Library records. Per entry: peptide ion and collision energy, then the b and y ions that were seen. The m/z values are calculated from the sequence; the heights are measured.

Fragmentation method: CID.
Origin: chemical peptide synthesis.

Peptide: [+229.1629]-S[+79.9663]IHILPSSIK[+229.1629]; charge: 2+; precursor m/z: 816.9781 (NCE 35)
- 376.276 : 240 "y1"
- 397.169 : 30 "b1"
- 489.360 : 100 "y2"
- 493.826 : 10 "y7²⁺"
- 529.286 : 10 "b7²⁺"
- 562.355 : 20 "y8²⁺"
- 572.802 : 20 "b8²⁺"
- 576.392 : 50 "y3"
- 618.898 : 50 "y9²⁺"
- 629.344 : 60 "b9²⁺"
- 647.312 : 50 "b3"
- 663.424 : 70 "y4"
- 760.477 : 1000 "y5"
- 873.561 : 730 "y6"
- 986.645 : 100 "y7"
- 1057.564 : 20 "b7"
- 1123.704 : 140 "y8"
- 1144.596 : 40 "b8"
- 1236.788 : 90 "y9"
- 1257.681 : 60 "b9"

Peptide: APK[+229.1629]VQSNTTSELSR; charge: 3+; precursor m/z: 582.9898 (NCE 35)
- 169.097 : 20 "b2"
- 175.119 : 40 "y1"
- 188.121 : 10 "y3²⁺"
- 252.642 : 10 "y4²⁺"
- 262.151 : 70 "y2"
- 263.681 : 140 "b3²⁺"
- 296.158 : 20 "y5²⁺"
- 313.215 : 260 "b4²⁺"
- 346.682 : 40 "y6²⁺"
- 375.235 : 160 "y3"
- 377.245 : 420 "b5²⁺"
- 397.206 : 70 "y7²⁺"
- 420.761 : 120 "b6²⁺"
- 454.228 : 60 "y8²⁺"
- 477.782 : 200 "b7²⁺"
- 497.744 : 100 "y9²⁺"
- 504.278 : 220 "y4"
- 526.355 : 510 "b3"
- 528.306 : 160 "b8²⁺"
- 561.773 : 1000 "y10²⁺"
- 591.310 : 320 "y5"
- 611.307 : 70 "y11²⁺"
- 622.346 : 20 "b10²⁺"
- 625.423 : 290 "b4"
- 686.867 : 50 "b11²⁺"
- 692.357 : 600 "y6"
- 743.409 : 70 "b12²⁺"
- 753.482 : 160 "b5"
- 786.925 : 90 "b13²⁺"
- 789.936 : 130 "y12²⁺"
- 793.405 : 360 "y7"
- 838.462 : 30 "y13²⁺"
- 840.514 : 40 "b6"
- 907.448 : 300 "y8"
- 954.557 : 30 "b7"
- 994.480 : 750 "y9"
- 1122.539 : 100 "y10"

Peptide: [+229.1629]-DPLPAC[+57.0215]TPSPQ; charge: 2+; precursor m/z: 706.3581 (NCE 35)
- 244.129 : 260 "y2"
- 331.161 : 30 "y3"
- 345.197 : 260 "b1"
- 428.214 : 280 "y4"
- 442.250 : 20 "b2"
- 529.262 : 230 "y5"
- 555.334 : 590 "b3"
- 652.387 : 1000 "b4"
- 689.292 : 180 "y6"
- 723.424 : 230 "b5"
- 760.329 : 20 "y7"
- 857.382 : 600 "y8"
- 883.455 : 300 "b6"
- 970.466 : 20 "y9"
- 984.502 : 640 "b7"
- 1067.519 : 70 "y10"
- 1081.555 : 20 "b8"
- 1168.587 : 400 "b9"
- 1265.640 : 20 "b10"

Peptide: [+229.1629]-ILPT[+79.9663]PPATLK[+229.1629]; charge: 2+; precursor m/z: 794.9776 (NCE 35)
- 343.254 : 80 "b1"
- 376.276 : 50 "y1"
- 428.279 : 20 "y6²⁺"
- 456.338 : 230 "b2"
- 489.360 : 20 "y2"
- 590.407 : 10 "y3"
- 661.445 : 20 "y4"
- 734.405 : 80 "b4"
- 758.497 : 30 "y5"
- 855.550 : 1000 "y6"
- 1036.564 : 50 "y7"
- 1133.617 : 110 "y8"
- 1213.679 : 10 "b9"
- 1246.701 : 20 "y9"

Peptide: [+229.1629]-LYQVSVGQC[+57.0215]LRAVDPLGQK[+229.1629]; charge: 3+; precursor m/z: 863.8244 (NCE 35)
- 343.254 : 30 "b1"
- 376.276 : 50 "y1"
- 504.334 : 10 "y2"
- 506.318 : 20 "b2"
- 561.356 : 40 "y3"
- 634.376 : 40 "b3"
- 674.440 : 10 "y4"
- 733.445 : 40 "b4"
- 743.424 : 10 "y11²⁺"
- 767.424 : 40 "b11²⁺"
- 771.493 : 540 "y5"
- 802.943 : 30 "b12²⁺"
- 807.453 : 10 "y12²⁺"
- 820.477 : 50 "b5"
- 835.964 : 40 "y13²⁺"
- 852.477 : 20 "b13²⁺"
- 885.498 : 10 "y14²⁺"
- 886.520 : 20 "y6"
- 909.990 : 1000 "b14²⁺"
- 919.545 : 30 "b6"
- 929.014 : 20 "y15²⁺"
- 976.567 : 10 "b7"
- 978.549 : 30 "y16²⁺"
- 1015.059 : 10 "b16²⁺"
- 1042.578 : 30 "y17²⁺"
- 1043.569 : 20 "b17²⁺"
- 1056.625 : 10 "y8"
- 1104.625 : 10 "b8"
- 1107.599 : 20 "b18²⁺"
- 1124.109 : 40 "y18²⁺"
- 1818.973 : 10 "b14"